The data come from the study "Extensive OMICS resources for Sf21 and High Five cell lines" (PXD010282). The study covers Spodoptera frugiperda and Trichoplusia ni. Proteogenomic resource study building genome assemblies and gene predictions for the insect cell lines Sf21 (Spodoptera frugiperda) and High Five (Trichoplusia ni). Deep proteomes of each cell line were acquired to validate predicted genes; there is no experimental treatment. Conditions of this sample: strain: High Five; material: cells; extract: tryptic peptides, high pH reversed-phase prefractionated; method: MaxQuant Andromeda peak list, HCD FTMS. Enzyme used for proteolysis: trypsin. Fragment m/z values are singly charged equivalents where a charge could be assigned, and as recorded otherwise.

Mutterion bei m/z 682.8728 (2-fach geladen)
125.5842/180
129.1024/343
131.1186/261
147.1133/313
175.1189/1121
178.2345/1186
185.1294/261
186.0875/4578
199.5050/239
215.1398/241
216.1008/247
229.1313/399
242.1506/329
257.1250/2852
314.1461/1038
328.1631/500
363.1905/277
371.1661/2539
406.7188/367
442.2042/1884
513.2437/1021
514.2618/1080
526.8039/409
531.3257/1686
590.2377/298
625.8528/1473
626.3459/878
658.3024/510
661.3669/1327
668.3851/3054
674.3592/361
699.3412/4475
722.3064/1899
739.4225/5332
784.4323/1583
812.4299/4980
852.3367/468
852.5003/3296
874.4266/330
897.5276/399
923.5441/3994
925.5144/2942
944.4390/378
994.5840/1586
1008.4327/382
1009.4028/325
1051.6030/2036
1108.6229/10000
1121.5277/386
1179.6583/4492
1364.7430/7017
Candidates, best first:
1) [+43.0058]-AAAGGAALAHATALR, probable
PTMs: carbamylation on the N-terminus
Intensity explained: 69%
Backbone bonds with an ion: 11 of 14
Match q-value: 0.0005
From protein: N-alpha-acetyltransferase 16, NatA auxiliary subunit-like (LOC113500220, A0A7E5W959)
Residues: 194-208
Neutral mass: 1363.731 Da
Assignments: y1 = 175.1189, y5 = 531.3257, y6 = 668.3851, y7 = 739.4225, y8 = 852.5003, y9 = 923.5441, y10 = 994.5840, y11 = 1051.6030, y12 = 1108.6229, y13 = 1179.6583, y14++ = 625.8528, b2 = 186.0875, b3 = 257.1250, b4 = 314.1461, b5 = 371.1661, b6 = 442.2042, b7 = 513.2437, a3 = 229.1313, p-NH3++ = 674.3592, p = 1364.7430, int AL = 185.1294